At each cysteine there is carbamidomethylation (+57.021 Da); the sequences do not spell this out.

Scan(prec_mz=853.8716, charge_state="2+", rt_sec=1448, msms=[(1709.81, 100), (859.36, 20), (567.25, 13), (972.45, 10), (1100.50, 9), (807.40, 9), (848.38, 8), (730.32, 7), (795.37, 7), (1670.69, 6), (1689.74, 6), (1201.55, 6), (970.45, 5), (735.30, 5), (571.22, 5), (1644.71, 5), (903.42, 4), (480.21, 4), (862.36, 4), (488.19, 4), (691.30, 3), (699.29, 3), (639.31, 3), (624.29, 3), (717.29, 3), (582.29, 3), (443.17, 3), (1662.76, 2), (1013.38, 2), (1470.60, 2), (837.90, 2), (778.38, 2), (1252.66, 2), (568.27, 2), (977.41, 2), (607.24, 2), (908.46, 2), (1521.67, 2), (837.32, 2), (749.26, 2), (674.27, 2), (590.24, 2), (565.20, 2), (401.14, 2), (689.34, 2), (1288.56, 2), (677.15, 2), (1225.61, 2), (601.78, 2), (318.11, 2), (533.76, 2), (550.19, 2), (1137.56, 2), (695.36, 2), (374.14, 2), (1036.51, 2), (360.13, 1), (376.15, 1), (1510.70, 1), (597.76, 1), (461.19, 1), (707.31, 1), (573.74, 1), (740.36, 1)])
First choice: ADMTSTQIEYSAM[+15.9949]SR, 99%
Error: -0.1 ppm | Intensity explained: 32% | Bonds covered: 7 of 14 | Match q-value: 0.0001 | Protein's organism: Flavobacterium johnsoniae | Precursor neutral mass: 1705.729 Da | Order taken from the database: A1-M3, T4-S5, S11-R15
Annotated peaks: 318.11 [b3]; 488.19 [b5-H2O]; 567.25 [y5]; 607.24 [b6]; 707.31 [a7]; 717.29 [b7-H2O]; 730.32 [y6]; 735.30 [b7]; 795.37 [y7-CH4SO]; 848.38 [b8]; 859.36 [y7]; 972.45 [y8]; 977.41 [b9]; 1036.51 [y9-CH4SO]; 1100.50 [y9]; 1137.56 [y10-CH4SO]; 1201.55 [y10]

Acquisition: Taxon: Flavobacterium johnsoniae. The sample was digested using trypsin. Source instrument: timsTOF Pro.